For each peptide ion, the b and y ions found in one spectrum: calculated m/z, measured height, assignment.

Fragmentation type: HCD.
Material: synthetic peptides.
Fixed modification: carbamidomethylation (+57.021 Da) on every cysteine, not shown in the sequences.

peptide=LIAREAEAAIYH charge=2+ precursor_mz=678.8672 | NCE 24
156.08,999 <y1+>
319.14,731 <y2+>
1201.66,490 <b11+>
1038.59,474 <b10+>
925.51,173 <b9+>
463.26,115 <b9++>
432.22,83 <y3+>
519.80,65 <b10++>
783.44,59 <b7+>
574.30,55 <y5+>
427.74,41 <b8++>
503.26,38 <y4+>
854.47,38 <b8+>
601.33,23 <b11++>
227.18,16 <b2+>
454.31,15 <b4+>
654.39,13 <b6+>
565.78,13 <y10++>
583.36,10 <b5+>
703.34,10 <y6+>
1130.56,8 <y10+>
774.38,7 <y7+>
622.33,6 <y11++>
903.42,6 <y8+>
530.26,4 <y9++>
298.21,4 <b3+>
392.22,4 <b7++>

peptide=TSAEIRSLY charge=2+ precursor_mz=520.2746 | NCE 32
851.46,999 <y7+>
651.38,512 <y5+>
780.43,502 <y6+>
938.49,283 <y8+>
189.09,276 <b2+>
182.08,175 <y1+>
538.30,162 <y4+>
858.47,88 <b8+>
745.38,77 <b7+>
389.17,41 <b4+>
658.35,33 <b6+>
260.12,29 <b3+>
373.20,16 <b7++>
295.17,11 <y2+>
502.25,10 <b5+>
329.68,7 <b6++>
426.23,5 <y7++>
382.20,5 <y3+>
469.75,4 <y8++>
390.72,4 <y6++>
429.74,2 <b8++>

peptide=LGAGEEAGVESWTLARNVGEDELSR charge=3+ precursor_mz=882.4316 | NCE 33
1009.50,999 <y18++>
1045.02,831 <y19++>
1109.54,539 <y20++>
931.46,494 <y16++>
504.28,396 <y4+>
866.93,380 <y15++>
171.11,377 <b2+>
1202.57,306 <y22++>
175.12,217 <y1+>
980.99,173 <y17++>
1174.58,163 <y10+>
1266.60,162 <y24++>
805.37,124 <y7+>
375.24,119 <y3+>
1174.06,119 <y21++>
823.42,103 <y14++>
619.30,93 <y5+>
730.38,92 <y13++>
242.15,88 <b3+>
1018.48,76 <y9+>
1238.09,68 <y23++>
299.17,62 <b4+>
679.85,61 <y12++>
623.31,57 <y11++>
428.21,47 <b5+>
262.15,43 <y2+>
904.44,40 <y8+>
557.26,39 <b6+>
587.79,21 <y10++>
685.32,18 <b8+>
784.38,14 <b9+>